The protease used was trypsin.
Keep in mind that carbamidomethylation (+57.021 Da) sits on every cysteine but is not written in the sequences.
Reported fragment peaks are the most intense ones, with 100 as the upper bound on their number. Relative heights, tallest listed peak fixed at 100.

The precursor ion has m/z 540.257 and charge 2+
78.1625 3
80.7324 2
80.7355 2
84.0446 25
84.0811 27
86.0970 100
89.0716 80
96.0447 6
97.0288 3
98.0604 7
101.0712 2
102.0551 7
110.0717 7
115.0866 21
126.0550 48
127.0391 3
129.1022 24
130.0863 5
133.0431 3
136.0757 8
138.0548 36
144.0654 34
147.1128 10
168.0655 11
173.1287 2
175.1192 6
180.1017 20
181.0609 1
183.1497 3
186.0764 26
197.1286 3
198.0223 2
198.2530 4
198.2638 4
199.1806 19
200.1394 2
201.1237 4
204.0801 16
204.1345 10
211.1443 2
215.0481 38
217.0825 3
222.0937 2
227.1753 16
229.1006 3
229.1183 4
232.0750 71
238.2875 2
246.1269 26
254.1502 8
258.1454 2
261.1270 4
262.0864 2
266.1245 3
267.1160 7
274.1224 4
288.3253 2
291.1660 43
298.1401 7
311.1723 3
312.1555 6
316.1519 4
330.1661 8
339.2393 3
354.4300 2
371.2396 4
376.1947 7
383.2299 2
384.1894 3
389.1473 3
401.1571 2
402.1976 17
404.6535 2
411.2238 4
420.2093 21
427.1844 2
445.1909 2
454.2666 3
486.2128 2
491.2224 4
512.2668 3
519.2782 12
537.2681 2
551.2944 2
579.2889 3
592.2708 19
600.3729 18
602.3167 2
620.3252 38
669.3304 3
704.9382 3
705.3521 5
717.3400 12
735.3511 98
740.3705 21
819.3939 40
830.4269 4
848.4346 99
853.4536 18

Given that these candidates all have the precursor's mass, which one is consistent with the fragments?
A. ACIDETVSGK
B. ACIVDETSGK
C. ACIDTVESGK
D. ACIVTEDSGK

Option C. b and y ion matches: 7 for A, 7 for B, 9 for C and 6 for D.

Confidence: firm, 99%
Assigned peaks: {"Imm-E-H2O": 84.0446, "Imm-K-NH3": 84.0811, "Imm-L/I": 86.0970, "Imm-E": 102.0551, "y1-H2O+": 129.1022, "y1-NH3+": 130.0863, "Imm-C(cam)": 133.0431, "y1+": 147.1128, "int(TV-CO)": 173.1287, "int(TV)": 201.1237, "a2+": 204.0801, "y2+": 204.1345, "int(DT)": 217.0825, "int(ID)": 229.1183, "b2+": 232.0750, "int(CI-CO)": 246.1269, "int(CI)": 274.1224, "y3+": 291.1660, "int(DTV-H2O)": 298.1401, "int(IDT-H2O)": 312.1555, "int(DTV)": 316.1519, "int(IDT)": 330.1661, "int(CID)": 389.1473, "y4-H2O+": 402.1976, "y4+": 420.2093, "int(DTVE)": 445.1909, "y5+": 519.2782, "y6-H2O+": 602.3167, "y6+": 620.3252, "y7-H2O+": 717.3400, "y7+": 735.3511, "y8-H2O+": 830.4269, "y8+": 848.4346}